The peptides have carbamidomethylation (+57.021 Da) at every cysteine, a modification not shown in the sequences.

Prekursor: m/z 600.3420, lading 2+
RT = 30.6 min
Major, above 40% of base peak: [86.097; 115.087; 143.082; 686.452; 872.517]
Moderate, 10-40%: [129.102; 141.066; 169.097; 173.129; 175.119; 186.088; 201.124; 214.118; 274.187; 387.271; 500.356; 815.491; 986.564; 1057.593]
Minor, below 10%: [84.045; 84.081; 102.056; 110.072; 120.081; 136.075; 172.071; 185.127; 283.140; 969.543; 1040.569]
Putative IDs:
#1 AAANGESVILVR	0.99
Modifications: none | Precursor mass error: +2.1 ppm | Cleavages seen: 9 of 11 | Protein match: Pyruvate, phosphate dikinase (CCNA_01538, A0A0H3C7L8) | Location: 437-448 | Taxon: Caulobacter vibrioides | Residues the ladder does not order: S7-V8
Explained peaks: 175.119: y1; 274.187: y2; 387.271: y3; 500.356: y4; 686.452: y6; 815.491: y7; 872.517: y8; 986.564: y9; 1057.593: y10; 143.082: b2; 214.118: b3; 969.543: y9-NH3; 1040.569: y10-NH3; 115.087: a2; 172.071: internal-NG; 186.088: internal-AN; 84.045: Imm-E-H2O; 86.097: Imm-L/I; 102.056: Imm-E

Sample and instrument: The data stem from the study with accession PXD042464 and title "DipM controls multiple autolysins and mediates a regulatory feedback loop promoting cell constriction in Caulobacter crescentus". The sample was sourced from Caulobacter vibrioides. Conditions of this sample: strain: NA1000 derivative; material: cells; extract: anti-FLAG co-immunoprecipitation after formaldehyde crosslinking. Enzymatic digestion was performed using trypsin. Setup: Q Exactive Plus, HCD.